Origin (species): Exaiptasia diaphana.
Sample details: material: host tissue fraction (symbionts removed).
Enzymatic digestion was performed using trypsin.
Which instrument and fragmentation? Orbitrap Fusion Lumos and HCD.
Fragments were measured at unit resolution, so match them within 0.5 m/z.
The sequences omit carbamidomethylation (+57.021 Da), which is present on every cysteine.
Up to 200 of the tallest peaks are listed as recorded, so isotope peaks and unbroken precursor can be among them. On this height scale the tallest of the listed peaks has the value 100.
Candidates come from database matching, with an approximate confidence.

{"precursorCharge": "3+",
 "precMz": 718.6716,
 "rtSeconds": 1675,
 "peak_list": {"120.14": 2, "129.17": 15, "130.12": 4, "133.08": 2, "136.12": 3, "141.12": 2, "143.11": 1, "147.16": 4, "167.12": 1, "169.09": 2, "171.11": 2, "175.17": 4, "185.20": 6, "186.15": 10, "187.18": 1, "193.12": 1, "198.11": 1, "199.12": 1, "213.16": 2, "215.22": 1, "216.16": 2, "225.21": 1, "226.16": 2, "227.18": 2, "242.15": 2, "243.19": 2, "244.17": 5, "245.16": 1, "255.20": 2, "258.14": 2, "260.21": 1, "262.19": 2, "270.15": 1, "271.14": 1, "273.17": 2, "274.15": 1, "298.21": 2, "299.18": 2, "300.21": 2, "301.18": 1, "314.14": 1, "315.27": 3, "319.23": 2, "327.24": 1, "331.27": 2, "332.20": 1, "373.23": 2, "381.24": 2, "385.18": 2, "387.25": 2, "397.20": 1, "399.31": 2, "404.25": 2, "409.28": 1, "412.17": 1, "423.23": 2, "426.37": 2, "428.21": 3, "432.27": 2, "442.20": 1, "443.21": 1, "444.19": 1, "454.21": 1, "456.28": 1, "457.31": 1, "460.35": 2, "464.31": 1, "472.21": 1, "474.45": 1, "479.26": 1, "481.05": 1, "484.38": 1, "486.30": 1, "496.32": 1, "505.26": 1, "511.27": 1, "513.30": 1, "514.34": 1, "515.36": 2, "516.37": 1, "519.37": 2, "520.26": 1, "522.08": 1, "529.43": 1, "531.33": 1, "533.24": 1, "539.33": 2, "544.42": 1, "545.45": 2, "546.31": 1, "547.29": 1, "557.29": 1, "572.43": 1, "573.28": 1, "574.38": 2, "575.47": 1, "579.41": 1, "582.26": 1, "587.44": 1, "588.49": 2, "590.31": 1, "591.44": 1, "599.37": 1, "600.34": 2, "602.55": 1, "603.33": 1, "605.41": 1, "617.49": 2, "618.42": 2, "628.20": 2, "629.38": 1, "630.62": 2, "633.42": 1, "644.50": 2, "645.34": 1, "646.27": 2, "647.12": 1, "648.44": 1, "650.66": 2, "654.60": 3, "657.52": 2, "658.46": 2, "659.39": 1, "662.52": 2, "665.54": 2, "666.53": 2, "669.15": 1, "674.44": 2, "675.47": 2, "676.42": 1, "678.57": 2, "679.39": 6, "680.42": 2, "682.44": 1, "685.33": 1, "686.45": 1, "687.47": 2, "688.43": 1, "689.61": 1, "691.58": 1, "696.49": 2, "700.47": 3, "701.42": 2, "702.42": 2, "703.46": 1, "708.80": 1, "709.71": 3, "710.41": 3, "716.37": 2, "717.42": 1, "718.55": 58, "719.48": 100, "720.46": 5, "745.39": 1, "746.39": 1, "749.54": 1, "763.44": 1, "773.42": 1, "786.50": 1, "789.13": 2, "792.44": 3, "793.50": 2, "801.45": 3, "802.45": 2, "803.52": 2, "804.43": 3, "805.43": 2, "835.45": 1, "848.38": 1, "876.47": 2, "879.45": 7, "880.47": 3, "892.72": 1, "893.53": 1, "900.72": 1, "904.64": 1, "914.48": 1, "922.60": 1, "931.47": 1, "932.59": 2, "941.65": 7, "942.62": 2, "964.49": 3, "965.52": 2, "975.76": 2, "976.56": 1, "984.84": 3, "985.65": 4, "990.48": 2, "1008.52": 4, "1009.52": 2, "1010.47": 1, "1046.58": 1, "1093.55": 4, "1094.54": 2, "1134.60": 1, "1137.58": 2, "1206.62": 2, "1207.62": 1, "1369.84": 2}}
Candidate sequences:
* GKSPDGDKYIECTENEAIK | secure, 98%
Calculated monoisotopic mass: 2152.9947 Da | Precursor mass error: -0.8 ppm | Explained intensity: 14% | Backbone bonds with an ion: 13 of 18 | Taxon: Exaiptasia diaphana | Measured neutral mass: 2152.993 Da | Order not shown by the fragments: G1-K2, P4-D5, G6-D7, K8-Y9, T13-E14
Fragment assignments: 129.17 y1-H2O+ | 136.12 imm. Y | 147.16 y1+ | 169.09 b2-NH3+ | 186.15 b2+ | 255.20 b3-H2O+ | 260.21 y2+ | 273.17 b3+ | 331.27 y3+ | 460.35 y4+ | 531.33 b10++ | 574.38 y5+ | 749.54 y12++ | 786.50 y7-H2O+ | 804.43 y7+ | 805.43 y7+ isotope | 835.45 y14++ | 941.65 y16++ | 964.49 y8+ | 965.52 y8+ isotope | 1093.55 y9+ | 1094.54 y9+ isotope | 1206.62 y10+ | 1207.62 y10+ isotope